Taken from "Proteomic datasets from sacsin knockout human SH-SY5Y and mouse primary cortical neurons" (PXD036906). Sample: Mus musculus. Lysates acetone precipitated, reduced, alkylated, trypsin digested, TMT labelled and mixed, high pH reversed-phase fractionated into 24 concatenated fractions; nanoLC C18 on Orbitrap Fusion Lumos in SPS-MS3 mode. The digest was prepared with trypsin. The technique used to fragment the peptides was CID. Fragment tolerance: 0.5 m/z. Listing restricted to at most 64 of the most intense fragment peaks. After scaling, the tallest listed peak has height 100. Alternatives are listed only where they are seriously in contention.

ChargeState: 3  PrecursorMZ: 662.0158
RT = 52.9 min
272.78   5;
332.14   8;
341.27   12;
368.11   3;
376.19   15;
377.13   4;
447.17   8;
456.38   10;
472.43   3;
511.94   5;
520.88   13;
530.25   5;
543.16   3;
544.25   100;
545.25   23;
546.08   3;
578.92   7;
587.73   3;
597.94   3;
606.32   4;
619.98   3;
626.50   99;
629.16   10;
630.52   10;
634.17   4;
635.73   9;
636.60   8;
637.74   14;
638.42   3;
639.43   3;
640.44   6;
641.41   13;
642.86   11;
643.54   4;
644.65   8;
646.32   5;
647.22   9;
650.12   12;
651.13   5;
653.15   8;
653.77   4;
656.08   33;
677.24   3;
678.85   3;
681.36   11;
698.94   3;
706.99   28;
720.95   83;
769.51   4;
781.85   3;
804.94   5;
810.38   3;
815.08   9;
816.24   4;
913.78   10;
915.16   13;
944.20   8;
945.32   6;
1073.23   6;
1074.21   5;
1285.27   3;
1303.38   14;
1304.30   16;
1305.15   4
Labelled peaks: 272.78 (y3 2+), 341.27 (y4 2+), 376.19 (y1), 377.13 (y1 isotope), 447.17 (y2), 456.38 (y6 2+), 520.88 (y7 2+), 530.25 (b3), 544.25 (y3), 545.25 (y3 isotope), 587.73 (b8 2+), 629.16 (b4), 656.08 (p-H2O 3+), 681.36 (y4), 720.95 (b10 2+), 769.51 (b11 2+), 804.94 (b12 2+), 810.38 (y5), 815.08 (b5), 816.24 (b5 isotope), 944.20 (b6), 1073.23 (b7), 1074.21 (b7 isotope), 1303.38 (b9)
Candidate peptides:
- [TMT6plex]-GGWVWEETEHPAK[TMT6plex] (99%)
Chemical formula: C86[13C]8H136N20[15N]2O25
Calculated mass: 1983.0256 Da
Precursor mass error: -0.0 ppm
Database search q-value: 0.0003
Species: Mus musculus
Measured neutral mass: 1983.026 Da
Stretches of unproven order: G1-W3